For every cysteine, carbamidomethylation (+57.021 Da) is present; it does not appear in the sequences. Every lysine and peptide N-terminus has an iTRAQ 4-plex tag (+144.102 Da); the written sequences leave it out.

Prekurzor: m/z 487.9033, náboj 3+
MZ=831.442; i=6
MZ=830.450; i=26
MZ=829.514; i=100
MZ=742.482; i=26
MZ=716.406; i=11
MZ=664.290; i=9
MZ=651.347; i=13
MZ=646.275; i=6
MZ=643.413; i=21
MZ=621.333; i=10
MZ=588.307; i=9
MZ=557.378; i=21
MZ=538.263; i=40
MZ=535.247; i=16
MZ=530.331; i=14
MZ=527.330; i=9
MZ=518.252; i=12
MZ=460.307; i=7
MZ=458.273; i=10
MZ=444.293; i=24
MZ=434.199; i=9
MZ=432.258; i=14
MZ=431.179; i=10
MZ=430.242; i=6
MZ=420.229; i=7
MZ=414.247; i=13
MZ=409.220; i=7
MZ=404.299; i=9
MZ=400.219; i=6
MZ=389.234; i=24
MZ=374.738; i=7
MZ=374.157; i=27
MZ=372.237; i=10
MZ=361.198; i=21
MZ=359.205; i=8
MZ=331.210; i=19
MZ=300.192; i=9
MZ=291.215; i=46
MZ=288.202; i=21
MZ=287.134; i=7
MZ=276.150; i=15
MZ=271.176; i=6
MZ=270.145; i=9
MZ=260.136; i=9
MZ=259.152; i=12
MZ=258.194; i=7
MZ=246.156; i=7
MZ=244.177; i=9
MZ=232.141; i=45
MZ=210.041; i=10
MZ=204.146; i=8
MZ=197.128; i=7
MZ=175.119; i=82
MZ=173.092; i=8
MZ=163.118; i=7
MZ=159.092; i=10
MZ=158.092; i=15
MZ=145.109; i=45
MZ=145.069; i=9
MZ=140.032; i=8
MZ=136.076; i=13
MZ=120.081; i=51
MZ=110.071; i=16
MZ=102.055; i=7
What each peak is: 175.12 is y1; 232.14 is y2; 434.20 is y4; 535.25 is y5; 664.29 is y6; 246.16 is b1; 409.22 is b2; 538.26 is b3; 651.35 is b4; 158.09 is y1-NH3; 646.28 is y6-H2O; 102.06 is imm E; 120.08 is imm F; 136.08 is imm Y; 145.11 is tag ion
Rank 1: TYEIFETSDGR (99%)
PTMs: only the fixed ones
Theoretical neutral mass: 1460.6905 Da
Cleavages seen: 9 of 10
Source protein: Testis-specific serine/threonine-protein kinase 2 (Tssk2, O54863)
Location: 75-85
Species: Mus musculus
Observed mass: 1460.688 Da
Order not fixed by the main ion series: S8-D9

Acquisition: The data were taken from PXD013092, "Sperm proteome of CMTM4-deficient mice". Source organism: Mus musculus. Conditions of this sample: material: sperm; itraq mix: Cmtm4 knockout and wild type. For digestion, trypsin was used. The experiment used Q Exactive as its mass spectrometer.